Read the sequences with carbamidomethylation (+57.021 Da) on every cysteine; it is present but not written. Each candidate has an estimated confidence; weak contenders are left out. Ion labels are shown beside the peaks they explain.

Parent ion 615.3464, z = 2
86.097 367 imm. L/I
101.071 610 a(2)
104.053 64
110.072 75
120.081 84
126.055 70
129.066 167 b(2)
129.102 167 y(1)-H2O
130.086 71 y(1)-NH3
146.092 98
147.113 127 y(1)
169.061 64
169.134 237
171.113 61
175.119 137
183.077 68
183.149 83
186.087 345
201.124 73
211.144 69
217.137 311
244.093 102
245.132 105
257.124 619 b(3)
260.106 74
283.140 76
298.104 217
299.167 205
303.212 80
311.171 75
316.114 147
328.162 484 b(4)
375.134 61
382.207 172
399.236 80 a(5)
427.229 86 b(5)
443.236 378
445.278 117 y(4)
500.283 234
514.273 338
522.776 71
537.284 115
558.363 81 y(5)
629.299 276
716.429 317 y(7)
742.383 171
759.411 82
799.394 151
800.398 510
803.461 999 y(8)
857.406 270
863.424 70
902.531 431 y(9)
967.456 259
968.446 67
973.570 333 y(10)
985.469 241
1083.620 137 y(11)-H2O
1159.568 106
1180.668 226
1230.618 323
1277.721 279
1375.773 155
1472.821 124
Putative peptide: AGQAVSGTLGQLK (0.99)
Modifications: none | Precursor error: +0.6 ppm | Bonds covered: 8 of 12 | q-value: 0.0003 | Protein match: Uncharacterized protein (NEMVEDRAFT_v1g239950, A7RQD5) | Position in protein: 165-177 | Taxon: Nematostella vectensis | Residues the ladder does not order: A1-G2, G7-T8, G10-L12

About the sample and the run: Organism: Nematostella vectensis. Enzymatic digestion was performed using trypsin. Recorded on Q Exactive. These are deconvoluted peaks, so an ion of higher charge, the precursor included, can appear at its 1+ m/z.